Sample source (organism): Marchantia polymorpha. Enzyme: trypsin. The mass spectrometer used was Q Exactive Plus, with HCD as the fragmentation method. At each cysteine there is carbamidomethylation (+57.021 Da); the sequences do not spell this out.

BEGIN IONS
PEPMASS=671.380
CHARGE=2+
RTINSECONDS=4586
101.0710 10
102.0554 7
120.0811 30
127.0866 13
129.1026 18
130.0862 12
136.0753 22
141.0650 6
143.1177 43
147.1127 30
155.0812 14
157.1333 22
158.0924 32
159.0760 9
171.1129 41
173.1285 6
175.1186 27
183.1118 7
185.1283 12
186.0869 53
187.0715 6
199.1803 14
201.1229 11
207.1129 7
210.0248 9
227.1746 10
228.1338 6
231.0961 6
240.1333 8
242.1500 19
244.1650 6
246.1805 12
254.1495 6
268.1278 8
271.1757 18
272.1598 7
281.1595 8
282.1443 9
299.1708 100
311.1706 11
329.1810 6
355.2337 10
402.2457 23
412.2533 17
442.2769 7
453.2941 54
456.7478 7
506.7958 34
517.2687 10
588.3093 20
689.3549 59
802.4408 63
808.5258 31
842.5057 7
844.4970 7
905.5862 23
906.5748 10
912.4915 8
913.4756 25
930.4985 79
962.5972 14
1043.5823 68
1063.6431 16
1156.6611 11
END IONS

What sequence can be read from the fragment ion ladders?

The precursor at m/z 671.380 with charge 2+ has a neutral mass of 1340.745 Da.

We read the y series from the C-terminus, starting from water plus a proton (19.018):
y1 175.1186: +156.1008 = R
y3 402.2457: +227.1271 = tentatively A + R, or L/I + N, or Q + V, order unknown
y4 517.2687: +115.0230 = D
y5 588.3093: +71.0406 = A
y6 689.3549: +101.0456 = T
y7 802.4408: +113.0859 = L/I
y8 930.4985: +128.0577 = Q
y9 1043.5823: +113.0838 = L/I
y10 1156.6611: +113.0788 = L/I
Remainder from the last y ion to MH+: 185.09 = tentatively A + N, or G + Q, order unknown

We read the b series from the N-terminus, starting from a proton (1.007):
b2 186.0869: +185.0796 = tentatively A + N, or G + Q, order unknown
b3 299.1708: +113.0839 = L/I
b4 412.2533: +113.0825 = L/I

Together the steps give <gap 185.0796>LLQLTAD<gap 227.1271>R, with each open stretch written as its mass. Each L may be isoleucine.

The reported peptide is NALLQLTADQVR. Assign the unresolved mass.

Gap 185.0796 -> NA (185.080)
Gap 227.1271 -> QV (227.127)
Whole peptide: calculated 1340.741 Da, measured 1340.745.

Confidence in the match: very high
Assignments:
101.07  imm(Q)
157.13  internal-AL-CO
158.09  a2
159.08  internal-AD-CO
175.12  y1
185.13  internal-AL
186.09  b2
187.07  internal-AD
199.18  internal-LL-CO
227.17  internal-LL
228.13  internal-QV
242.15  internal-LQ
271.18  a3
281.16  b3-H2O
282.14  b3-NH3
299.17  b3
355.23  internal-LLQ
402.25  y3
412.25  b4
456.75  y8-H2O++
517.27  y4
588.31  y5
689.35  y6
802.44  y7
912.49  y8-H2O
913.48  y8-NH3
930.50  y8
1043.58  y9
1156.66  y10